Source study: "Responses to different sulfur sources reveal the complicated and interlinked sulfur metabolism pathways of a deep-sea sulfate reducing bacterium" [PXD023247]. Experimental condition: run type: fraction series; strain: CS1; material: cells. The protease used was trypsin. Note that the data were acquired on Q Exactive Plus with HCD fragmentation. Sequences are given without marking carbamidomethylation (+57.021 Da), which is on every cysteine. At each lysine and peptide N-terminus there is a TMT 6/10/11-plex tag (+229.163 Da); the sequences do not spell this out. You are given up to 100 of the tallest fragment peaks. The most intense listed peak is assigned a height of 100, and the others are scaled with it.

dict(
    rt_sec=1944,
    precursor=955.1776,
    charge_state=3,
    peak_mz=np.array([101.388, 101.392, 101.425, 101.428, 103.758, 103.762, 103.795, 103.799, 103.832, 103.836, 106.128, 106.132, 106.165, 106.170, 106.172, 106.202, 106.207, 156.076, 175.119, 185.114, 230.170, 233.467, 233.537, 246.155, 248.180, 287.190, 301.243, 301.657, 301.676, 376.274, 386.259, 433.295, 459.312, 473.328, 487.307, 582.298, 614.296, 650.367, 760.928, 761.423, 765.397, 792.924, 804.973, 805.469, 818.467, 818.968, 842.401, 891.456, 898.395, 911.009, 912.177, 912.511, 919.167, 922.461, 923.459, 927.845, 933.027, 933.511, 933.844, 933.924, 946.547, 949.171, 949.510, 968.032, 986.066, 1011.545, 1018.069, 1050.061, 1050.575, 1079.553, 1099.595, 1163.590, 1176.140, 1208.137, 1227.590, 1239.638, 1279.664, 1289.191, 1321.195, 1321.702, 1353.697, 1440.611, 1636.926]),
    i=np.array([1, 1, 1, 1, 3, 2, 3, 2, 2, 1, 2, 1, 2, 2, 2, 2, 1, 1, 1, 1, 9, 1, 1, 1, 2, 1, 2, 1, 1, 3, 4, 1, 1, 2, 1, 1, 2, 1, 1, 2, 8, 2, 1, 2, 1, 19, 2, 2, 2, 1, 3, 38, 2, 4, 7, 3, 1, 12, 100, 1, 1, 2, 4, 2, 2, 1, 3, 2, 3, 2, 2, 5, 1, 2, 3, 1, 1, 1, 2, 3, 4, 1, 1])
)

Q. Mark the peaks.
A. 376.274 [y1], 1227.590 [y9], 614.296 [y9²⁺], 792.924 [y10²⁺], 1050.061 [y16²⁺], 1239.638 [y19²⁺], 287.190 [b1], 386.259 [b2], 487.307 [b3], 650.367 [b4], 765.397 [b5], 1079.553 [b9], 1279.664 [b11], 1636.926 [b12], 818.968 [b12²⁺], 911.009 [b14²⁺], 968.032 [b15²⁺], 1011.545 [b16²⁺], 1163.590 [y9-CH4SO], 582.298 [y9-CH4SO²⁺], 760.928 [y10-CH4SO²⁺], 1018.069 [y16-CH4SO²⁺], 459.312 [a3], 933.844 [precursor-CH4SO³⁺], 949.171 [precursor-H2O³⁺], 230.170 [tag ion], 761.423 [y10-CH4SO²⁺ 13C], 949.510 [precursor-H2O³⁺ 13C]

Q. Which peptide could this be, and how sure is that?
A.
  GVTYDSGGLSLKPSNSM(ox)ATM(ox)K | 0.99